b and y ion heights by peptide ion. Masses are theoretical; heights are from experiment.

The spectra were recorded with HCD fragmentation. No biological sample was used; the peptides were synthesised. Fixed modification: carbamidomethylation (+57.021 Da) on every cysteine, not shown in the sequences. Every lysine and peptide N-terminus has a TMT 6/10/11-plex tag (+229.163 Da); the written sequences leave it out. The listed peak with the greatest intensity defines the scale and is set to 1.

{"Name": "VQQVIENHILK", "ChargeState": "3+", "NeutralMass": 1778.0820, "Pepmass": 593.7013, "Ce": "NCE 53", "masses": [329.239, 376.276, 457.297, 489.360, 585.356, 602.444, 684.424, 739.503, 797.508, 926.551, 1040.594], "heights": [0.55, 0.45, 0.77, 0.54, 1.00, 0.14, 0.39, 0.02, 0.11, 0.06, 0.03], "ion": ["b(1)", "y(1)", "b(2)", "y(2)", "b(3)", "y(3)", "b(4)", "y(4)", "b(5)", "b(6)", "b(7)"]}

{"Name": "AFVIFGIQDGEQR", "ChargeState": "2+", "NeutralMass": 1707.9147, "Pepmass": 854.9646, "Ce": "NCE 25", "masses": [175.119, 301.207, 303.178, 448.276, 489.242, 547.344, 604.269, 660.428, 732.327, 807.497, 845.411, 864.518, 902.433, 977.602, 1049.501, 1105.661, 1162.585, 1220.688, 1261.654, 1406.752, 1408.722], "heights": [0.11, 0.25, 0.29, 0.24, 1.00, 0.35, 0.13, 0.36, 0.07, 0.21, 0.03, 0.10, 0.14, 0.10, 0.18, 0.07, 0.14, 0.27, 0.05, 0.05, 0.06], "ion": ["y(1)", "b(1)", "y(2)", "b(2)", "y(4)", "b(3)", "y(5)", "b(4)", "y(6)", "b(5)", "y(7)", "b(6)", "y(8)", "b(7)", "y(9)", "b(8)", "y(10)", "b(9)", "y(11)", "b(11)", "y(12)"]}

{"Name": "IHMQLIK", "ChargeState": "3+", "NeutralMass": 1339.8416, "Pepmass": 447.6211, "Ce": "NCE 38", "masses": [240.660, 245.184, 306.180, 343.254, 370.210, 376.276, 426.752, 480.313, 489.360, 602.444, 611.354, 730.502, 739.412, 852.496], "heights": [0.41, 0.02, 0.11, 0.64, 0.56, 0.95, 0.03, 1.00, 0.63, 0.26, 0.23, 0.05, 0.06, 0.01], "ion": ["b(2)²⁺", "y(2)²⁺", "b(3)²⁺", "b(1)", "b(4)²⁺", "y(1)", "b(5)²⁺", "b(2)", "y(2)", "y(3)", "b(3)", "y(4)", "b(4)", "b(5)"]}

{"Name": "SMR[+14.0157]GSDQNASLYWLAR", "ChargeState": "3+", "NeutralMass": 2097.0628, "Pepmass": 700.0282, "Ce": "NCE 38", "masses": [175.119, 246.156, 309.683, 317.202, 354.695, 359.240, 439.224, 448.243, 503.253, 545.319, 560.274, 595.793, 639.309, 675.381, 695.851, 708.383, 777.383, 821.467, 870.422, 877.440, 908.499, 962.483, 979.536, 1005.498, 1093.579, 1221.637, 1277.611, 1390.695, 1480.718], "heights": [0.39, 0.09, 0.06, 0.03, 0.01, 0.10, 1.00, 0.06, 0.08, 0.17, 0.22, 0.15, 0.36, 0.02, 0.32, 0.28, 0.28, 0.12, 0.07, 0.04, 0.23, 0.07, 0.12, 0.02, 0.08, 0.18, 0.02, 0.02, 0.02], "ion": ["y(1)", "y(2)", "b(3)²⁺", "b(1)", "y(5)²⁺", "y(3)", "b(6)²⁺", "b(2)", "b(7)²⁺", "y(4)", "b(8)²⁺", "b(9)²⁺", "b(10)²⁺", "b(4)", "b(11)²⁺", "y(5)", "b(12)²⁺", "y(6)", "b(13)²⁺", "b(6)", "y(7)", "b(15)²⁺", "y(8)", "b(7)", "y(9)", "y(10)", "b(10)", "b(11)", "y(13)"]}

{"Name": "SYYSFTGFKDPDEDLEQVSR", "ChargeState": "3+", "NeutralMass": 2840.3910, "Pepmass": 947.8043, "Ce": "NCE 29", "masses": [175.119, 262.151, 317.202, 361.219, 480.266, 489.278, 618.321, 643.329, 730.361, 731.405, 770.416, 827.930, 846.432, 876.456, 877.429, 903.957, 932.468, 933.969, 975.474, 978.477, 982.992, 998.491, 1035.499, 1056.004, 1056.526, 1100.042, 1112.546, 1177.068, 1181.574, 1182.567, 1187.554, 1241.097, 1263.105, 1302.581, 1334.147], "heights": [0.09, 0.03, 0.10, 0.02, 0.06, 0.09, 0.02, 0.06, 0.06, 0.29, 0.12, 1.00, 0.07, 0.02, 0.04, 0.03, 0.07, 0.16, 0.22, 0.06, 0.04, 0.03, 0.04, 0.26, 0.21, 0.05, 0.05, 0.09, 0.04, 0.05, 0.83, 0.04, 0.04, 0.07, 0.07], "ion": ["y(1)", "y(2)", "b(1)", "y(3)", "b(2)", "y(4)", "y(5)", "b(3)", "b(4)", "y(6)", "b(9)²⁺", "b(10)²⁺", "y(7)", "b(11)²⁺", "b(5)", "y(13)²⁺", "y(14)²⁺", "b(12)²⁺", "y(8)", "b(6)", "y(15)²⁺", "b(13)²⁺", "b(7)", "b(14)²⁺", "y(16)²⁺", "y(17)²⁺", "b(15)²⁺", "b(16)²⁺", "y(18)²⁺", "b(8)", "y(10)", "b(17)²⁺", "y(19)²⁺", "y(11)", "b(19)²⁺"]}

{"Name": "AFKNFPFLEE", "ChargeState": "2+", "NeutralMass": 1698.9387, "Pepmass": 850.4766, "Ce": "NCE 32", "masses": [148.060, 277.103, 301.207, 390.187, 448.276, 533.826, 582.352, 634.308, 655.887, 712.429, 776.950, 781.377, 805.534, 919.577, 1066.645, 1252.677, 1310.766, 1399.746, 1423.850], "heights": [0.02, 0.02, 0.10, 0.04, 0.05, 0.75, 0.13, 0.19, 1.00, 0.84, 0.92, 0.04, 0.05, 0.16, 0.23, 0.04, 0.06, 0.05, 0.03], "ion": ["y(1)", "y(2)", "b(1)", "y(3)", "b(2)", "b(5)²⁺", "b(6)²⁺", "y(5)", "b(7)²⁺", "b(8)²⁺", "b(9)²⁺", "y(6)", "b(3)", "b(4)", "b(5)", "y(8)", "b(7)", "y(9)", "b(8)"]}

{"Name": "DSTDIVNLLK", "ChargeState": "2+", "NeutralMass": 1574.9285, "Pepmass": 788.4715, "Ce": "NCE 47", "masses": [345.197, 376.276, 432.229, 489.360, 533.277, 602.444, 648.304, 716.487, 761.388, 815.555, 860.456, 974.499], "heights": [0.33, 0.31, 0.12, 0.12, 0.07, 0.04, 1.00, 0.04, 0.19, 0.02, 0.08, 0.07], "ion": ["b(1)", "y(1)", "b(2)", "y(2)", "b(3)", "y(3)", "b(4)", "y(4)", "b(5)", "y(5)", "b(6)", "b(7)"]}

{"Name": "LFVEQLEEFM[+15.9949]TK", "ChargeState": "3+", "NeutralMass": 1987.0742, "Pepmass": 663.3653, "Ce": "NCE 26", "masses": [312.683, 343.254, 376.276, 386.217, 450.739, 477.323, 490.323, 515.260, 571.802, 589.391, 624.359, 718.434, 771.427, 846.492, 900.470, 959.576, 1029.512, 1088.619, 1142.596, 1217.661, 1364.730], "heights": [0.14, 0.02, 0.43, 0.39, 0.04, 0.85, 0.07, 0.04, 0.05, 0.31, 0.63, 0.33, 0.45, 1.00, 0.31, 0.49, 0.18, 0.36, 0.02, 0.54, 0.07], "ion": ["y(3)²⁺", "b(1)", "y(1)", "y(4)²⁺", "y(5)²⁺", "y(2)", "b(2)", "y(6)²⁺", "y(7)²⁺", "b(3)", "y(3)", "b(4)", "y(4)", "b(5)", "y(5)", "b(6)", "y(6)", "b(7)", "y(7)", "b(8)", "b(9)"]}

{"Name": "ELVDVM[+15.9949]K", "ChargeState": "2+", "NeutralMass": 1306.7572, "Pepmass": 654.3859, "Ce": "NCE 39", "masses": [359.213, 376.276, 472.297, 523.311, 571.365, 622.380, 686.392, 737.406, 785.461], "heights": [0.21, 0.08, 0.14, 0.01, 0.10, 1.00, 0.25, 0.01, 0.07], "ion": ["b(1)", "y(1)", "b(2)", "y(2)", "b(3)", "y(3)", "b(4)", "y(4)", "b(5)"]}

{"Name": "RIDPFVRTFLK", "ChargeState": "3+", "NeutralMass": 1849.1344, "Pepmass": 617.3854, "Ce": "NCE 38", "masses": [307.695, 369.242, 376.276, 386.271, 429.755, 489.360, 499.355, 557.340, 614.382, 618.887, 636.428, 732.942, 737.476], "heights": [0.13, 0.01, 0.09, 0.05, 0.01, 0.05, 0.01, 0.02, 0.50, 1.00, 0.04, 0.01, 0.05], "ion": ["b(3)²⁺", "y(4)²⁺", "y(1)", "b(1)", "b(5)²⁺", "y(2)", "b(2)", "b(7)²⁺", "b(3)", "y(8)²⁺", "y(3)", "y(10)²⁺", "y(4)"]}

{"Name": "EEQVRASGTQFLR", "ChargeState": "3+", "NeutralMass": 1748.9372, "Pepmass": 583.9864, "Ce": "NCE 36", "masses": [175.119, 359.213, 436.245, 488.255, 563.330, 594.315, 616.314, 631.852, 658.344, 696.373, 715.382, 721.399, 731.878, 788.420, 808.431, 879.468], "heights": [1.00, 0.11, 0.33, 0.33, 0.89, 0.33, 0.67, 0.22, 1.00, 0.22, 0.22, 0.22, 0.67, 0.44, 0.44, 0.56], "ion": ["y(1)", "b(1)", "b(5)²⁺", "b(2)", "y(4)", "b(9)²⁺", "b(3)", "y(11)²⁺", "b(10)²⁺", "y(12)²⁺", "b(4)", "y(6)", "b(11)²⁺", "b(12)²⁺", "y(7)", "y(8)"]}

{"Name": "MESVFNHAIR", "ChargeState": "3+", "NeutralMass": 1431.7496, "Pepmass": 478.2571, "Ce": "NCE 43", "masses": [175.119, 248.653, 288.203, 359.240, 361.211, 490.253, 496.299, 577.285, 610.342, 676.354, 757.410, 823.422, 937.465, 1072.553], "heights": [0.65, 0.14, 0.18, 0.53, 0.37, 0.89, 0.24, 1.00, 0.18, 0.27, 0.10, 0.08, 0.03, 0.02], "ion": ["y(1)", "y(4)²⁺", "y(2)", "y(3)", "b(1)", "b(2)", "y(4)", "b(3)", "y(5)", "b(4)", "y(6)", "b(5)", "b(6)", "y(9)"]}